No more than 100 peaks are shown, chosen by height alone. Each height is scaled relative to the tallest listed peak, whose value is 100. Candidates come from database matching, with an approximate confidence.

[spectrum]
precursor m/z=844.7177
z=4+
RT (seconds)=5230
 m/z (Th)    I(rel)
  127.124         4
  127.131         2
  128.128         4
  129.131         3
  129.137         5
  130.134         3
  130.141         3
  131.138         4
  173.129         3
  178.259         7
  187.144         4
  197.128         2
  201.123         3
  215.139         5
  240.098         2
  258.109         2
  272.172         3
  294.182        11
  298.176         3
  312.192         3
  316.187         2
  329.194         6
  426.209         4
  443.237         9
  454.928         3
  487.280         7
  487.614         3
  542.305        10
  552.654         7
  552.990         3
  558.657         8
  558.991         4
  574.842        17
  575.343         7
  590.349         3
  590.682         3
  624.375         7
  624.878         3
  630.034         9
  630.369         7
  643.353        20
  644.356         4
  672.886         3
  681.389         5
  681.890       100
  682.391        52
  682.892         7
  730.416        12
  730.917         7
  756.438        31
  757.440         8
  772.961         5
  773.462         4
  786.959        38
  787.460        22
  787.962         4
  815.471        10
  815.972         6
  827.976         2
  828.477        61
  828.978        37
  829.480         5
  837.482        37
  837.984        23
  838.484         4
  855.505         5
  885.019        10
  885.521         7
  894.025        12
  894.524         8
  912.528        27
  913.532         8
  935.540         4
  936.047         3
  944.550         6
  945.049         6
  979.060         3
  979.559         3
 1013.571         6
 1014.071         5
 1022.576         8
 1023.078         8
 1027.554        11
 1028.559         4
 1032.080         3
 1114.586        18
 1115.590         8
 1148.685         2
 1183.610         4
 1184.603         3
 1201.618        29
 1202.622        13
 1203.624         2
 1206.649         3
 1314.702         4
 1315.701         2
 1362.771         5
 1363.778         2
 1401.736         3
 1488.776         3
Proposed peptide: [TMTpro]-KYRIPADVDPLTITSSLSSDGVLTVNGPR
P(correct): 98%
Runners-up: none close
Modifications: a TMTpro tag on the N-terminus | Chemical formula: C142[13C]7H248N38[15N]2O48 | Intensity explained: 92% | Organism: Mus musculus
Fragment matches: reporter 127.124; reporter 127.131; reporter 128.128; reporter 129.131; reporter 129.137; reporter 130.134; reporter 130.141; reporter 131.138; int. SL-28 173.129; int. LT-28 187.144; int. LT-18 197.128; int. SL 201.123; int. LT 215.139; y2 272.172; int. PLT-18 294.182; int. TIT-18 298.176; int. PLT 312.192; int. TIT 316.187; y3 329.194; y4-17 426.209; y4 443.237; b9^3+ 454.928; b10^3+ 487.280; b10^3+ M+1 487.614; y5 542.305; b12^3+ 558.657; b12^3+ M+1 558.991; b7^2+ 574.842; b7^2+ M+1 575.343; b8^2+ 624.375; b8^2+ M+1 624.878; b14^3+ 630.034; b14^3+ M+1 630.369; y6 643.353; y6 M+1 644.356; b9-18^2+ 672.886; b9^2+ 681.890; b9^2+ M+1 682.391; b9^2+ M+2 682.892; b10^2+ 730.416; b10^2+ M+1 730.917; y7 756.438; y7 M+1 757.440; b11^2+ 786.959; b11^2+ M+1 787.460; b11^2+ M+2 787.962; b12-18^2+ 828.477; b12-18^2+ M+1 828.978; b12-18^2+ M+2 829.480; b12^2+ 837.482; b12^2+ M+1 837.984; b12^2+ M+2 838.484; y8 855.505; b13-18^2+ 885.019; b13-18^2+ M+1 885.521; b13^2+ 894.025; b13^2+ M+1 894.524; y9 912.528; y9 M+1 913.532; b14-18^2+ 935.540; b14-18^2+ M+1 936.047; b14^2+ 944.550; b14^2+ M+1 945.049; b15-18^2+ 979.060; b15-18^2+ M+1 979.559; b16-18^2+ 1022.576; b16-18^2+ M+1 1023.078; y10 1027.554; y10 M+1 1028.559; y11 1114.586; y11 M+1 1115.590; b7 1148.685; y12-18 1183.610; y12-18 M+1 1184.603; y12 1201.618; y12 M+1 1202.622; y12 M+2 1203.624; y13 1314.702; y13 M+1 1315.701; b9 1362.771; b9 M+1 1363.778; y14 1401.736; y15 1488.776

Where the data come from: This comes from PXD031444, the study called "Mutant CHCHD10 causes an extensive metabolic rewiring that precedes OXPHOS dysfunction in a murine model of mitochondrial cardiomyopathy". The sample comes from Mus musculus. Recorded for this sample: material: heart. Enzyme used for proteolysis: trypsin. Peptides were fragmented with HCD and the spectra were recorded on Orbitrap Fusion Lumos.